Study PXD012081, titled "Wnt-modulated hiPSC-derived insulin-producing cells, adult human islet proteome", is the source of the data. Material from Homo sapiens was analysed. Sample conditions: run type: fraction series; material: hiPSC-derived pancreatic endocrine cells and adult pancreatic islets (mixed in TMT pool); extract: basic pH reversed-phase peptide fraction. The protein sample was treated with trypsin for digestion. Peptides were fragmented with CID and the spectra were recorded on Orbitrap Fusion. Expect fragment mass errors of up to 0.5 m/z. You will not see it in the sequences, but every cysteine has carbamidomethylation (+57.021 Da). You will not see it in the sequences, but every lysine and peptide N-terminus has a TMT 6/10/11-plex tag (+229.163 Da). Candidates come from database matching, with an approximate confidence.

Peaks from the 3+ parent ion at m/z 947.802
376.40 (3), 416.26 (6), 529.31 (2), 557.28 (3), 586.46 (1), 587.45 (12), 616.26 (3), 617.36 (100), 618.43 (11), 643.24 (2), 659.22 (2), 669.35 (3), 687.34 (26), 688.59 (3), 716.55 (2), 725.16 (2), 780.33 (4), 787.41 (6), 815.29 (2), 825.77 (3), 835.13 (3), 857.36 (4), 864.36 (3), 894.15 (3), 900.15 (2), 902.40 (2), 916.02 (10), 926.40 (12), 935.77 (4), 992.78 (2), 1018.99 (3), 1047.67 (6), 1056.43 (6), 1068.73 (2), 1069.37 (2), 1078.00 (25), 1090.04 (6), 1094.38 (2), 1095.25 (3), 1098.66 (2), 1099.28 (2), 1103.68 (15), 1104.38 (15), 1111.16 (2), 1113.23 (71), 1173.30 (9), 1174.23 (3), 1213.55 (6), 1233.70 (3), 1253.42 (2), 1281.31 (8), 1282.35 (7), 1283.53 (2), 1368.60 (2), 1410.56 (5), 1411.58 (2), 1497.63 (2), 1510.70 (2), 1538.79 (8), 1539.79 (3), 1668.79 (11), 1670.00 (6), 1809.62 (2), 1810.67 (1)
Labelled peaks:
- 376.40: y1 +K
- 617.36: y4 +P[+15.9949]GA
- 787.41: y6 +GI
- 902.40: y7 +D
- 1173.30: y10 +P[+15.9949]GT
- 587.45: y10++
- 716.55: y13++ +SGN
- 780.33: y15++ +GA
- 864.36: y17++ +PA
- 1078.00: y22++
- 1213.55: y25++ +P[+15.9949]GT
- 416.26: b2 +GE
- 529.31: b3 +P[+15.9949]
- 687.34: b5 +GT
- 857.36: b7 +P[+15.9949]G
- 1410.56: b14
- 1497.63: b15 +S
- 1668.79: b17 +GN
- 835.13: b17++
- 1056.43: b22++
- 1113.23: b23++ +I
- 1233.70: b26++ +P[+15.9949]GA
- 669.35: b5-H2O
- 926.40: b8-H2O
- 1018.99: b21-H2O++
- 1104.38: b23-H2O++ or b23-NH3++
- 618.43: y4 M+1
- 1174.23: y10 M+1
- 1411.58: b14 M+1
First choice: GEP[+15.9949]GTP[+15.9949]GSP[+15.9949]GPAGASGNP[+15.9949]GTDGIP[+15.9949]GAK [medium, 70%]